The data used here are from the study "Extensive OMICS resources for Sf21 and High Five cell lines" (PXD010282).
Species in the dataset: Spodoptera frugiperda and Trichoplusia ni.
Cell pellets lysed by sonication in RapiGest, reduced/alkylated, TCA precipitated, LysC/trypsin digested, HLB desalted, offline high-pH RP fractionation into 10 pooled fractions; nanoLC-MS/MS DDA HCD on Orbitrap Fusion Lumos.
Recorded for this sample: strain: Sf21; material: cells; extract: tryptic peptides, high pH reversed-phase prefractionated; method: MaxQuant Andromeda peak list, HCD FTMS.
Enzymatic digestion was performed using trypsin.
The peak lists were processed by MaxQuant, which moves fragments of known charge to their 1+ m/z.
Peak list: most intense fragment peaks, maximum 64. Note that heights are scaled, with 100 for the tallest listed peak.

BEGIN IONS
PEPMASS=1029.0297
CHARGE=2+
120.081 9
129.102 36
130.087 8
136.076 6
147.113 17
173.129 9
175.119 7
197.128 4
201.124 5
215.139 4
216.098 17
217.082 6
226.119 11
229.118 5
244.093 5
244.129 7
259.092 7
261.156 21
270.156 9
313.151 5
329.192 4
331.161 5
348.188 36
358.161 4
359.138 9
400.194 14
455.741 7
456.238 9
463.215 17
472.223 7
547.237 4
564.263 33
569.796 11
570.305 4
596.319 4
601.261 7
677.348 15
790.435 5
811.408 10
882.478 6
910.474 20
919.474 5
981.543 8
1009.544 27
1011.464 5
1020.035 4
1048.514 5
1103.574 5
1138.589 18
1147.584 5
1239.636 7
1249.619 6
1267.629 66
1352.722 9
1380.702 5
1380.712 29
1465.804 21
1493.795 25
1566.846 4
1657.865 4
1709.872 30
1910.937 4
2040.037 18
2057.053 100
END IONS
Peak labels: y1 (147.11) | y2 (261.16) | y3 (348.19) | y4 (463.22) | y5 (564.26) | y6 (677.35) | y7 (790.44) | y8 (919.47) | y9 (1048.51) | y10 (1147.58) | y15 (1657.87) | b2 (244.09) | b3 (400.19) | b5 (596.32) | b7 (811.41) | b8 (910.47) | b9 (1009.54) | b10 (1138.59) | b10++ (569.80) | b11 (1267.63) | b12 (1380.71) | b13 (1493.80) | b15 (1709.87) | b17 (1910.94) | y1-H2O (129.10) | y1-NH3 (130.09) | y2-NH3 (244.13) | y3-NH3 (331.16) | y5-NH3 (547.24) | b11-H2O (1249.62) | a2 (216.10) | a8 (882.48) | a9 (981.54) | a11 (1239.64) | a12 (1352.72) | a13 (1465.80) | precursor (2057.05) | int. PV (197.13) | int. VE-CO (201.12) | int. IT (215.14) | int. TD (217.08) | int. VE (229.12) | int. EE (259.09) | int. VEE (358.16)
Candidate: NERPVSQVVEEIITDSNK
P(correct): 99%
Close rivals: none in contention
Modified residues: none
Molecular formula: C86H145N25O33
Calculated mass: 2056.0437 Da
Error: +0.6 ppm
Share of listed intensity explained: 83%
Bonds covered: 14 of 17
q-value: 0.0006
Stretches of unproven order: N1-E2, P4-V5, S6-Q7